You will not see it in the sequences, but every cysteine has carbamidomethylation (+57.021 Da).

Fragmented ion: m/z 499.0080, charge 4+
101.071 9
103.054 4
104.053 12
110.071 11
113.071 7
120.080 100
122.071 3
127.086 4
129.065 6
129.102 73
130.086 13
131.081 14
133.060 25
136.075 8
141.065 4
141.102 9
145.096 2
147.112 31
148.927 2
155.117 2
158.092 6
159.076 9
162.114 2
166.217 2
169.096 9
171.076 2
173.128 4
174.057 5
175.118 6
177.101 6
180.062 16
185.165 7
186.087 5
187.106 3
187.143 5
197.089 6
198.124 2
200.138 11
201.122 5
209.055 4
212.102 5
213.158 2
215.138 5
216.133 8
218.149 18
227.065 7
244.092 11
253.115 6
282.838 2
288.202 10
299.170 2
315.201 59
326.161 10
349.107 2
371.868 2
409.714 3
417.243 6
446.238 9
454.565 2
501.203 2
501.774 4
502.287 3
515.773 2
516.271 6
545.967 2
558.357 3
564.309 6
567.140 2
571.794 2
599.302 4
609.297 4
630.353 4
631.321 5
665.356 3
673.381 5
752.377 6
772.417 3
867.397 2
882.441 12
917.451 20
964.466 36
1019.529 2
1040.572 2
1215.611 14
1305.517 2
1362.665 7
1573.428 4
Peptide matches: {"GTATLHQHALQGFNAMPAK": "toss-up", "GTATLHQHAIQGFNAMPAK": "toss-up"}
Explained peaks under the best match:
* 120.080 = F immonium
* 129.102 = y1-H2O
* 315.201 = y3
* 147.112 = y1
* 917.451 = b9
* 218.149 = y2
* 1215.611 = b12
* 131.081 = a2
* 130.086 = y1-NH3
* 882.441 = y16++
* 104.053 = M immonium
* 110.071 = H immonium
* 200.138 = y2-H2O
* 101.071 = Q immonium
* 141.102 = int(PA-CO)
* 446.238 = y4
* 159.076 = b2
* 169.096 = int(PA)
* 1362.665 = b13
* 158.092 = int(QG-CO)
* 201.122 = y2-NH3
* 215.138 = int(TL)
* 187.143 = int(TL-CO)
* 186.087 = int(QG)
* 631.321 = y6
* 212.102 = b3-H2O
* 141.065 = b2-H2O
* 599.302 = b12-H2O++
* 299.170 = int(LQG)
* 515.773 = b10++

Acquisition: Digest: trypsin. The data come from Q Exactive. Peaks come from MaxQuant's processed lists, in which most multiply charged fragments are given as 1+.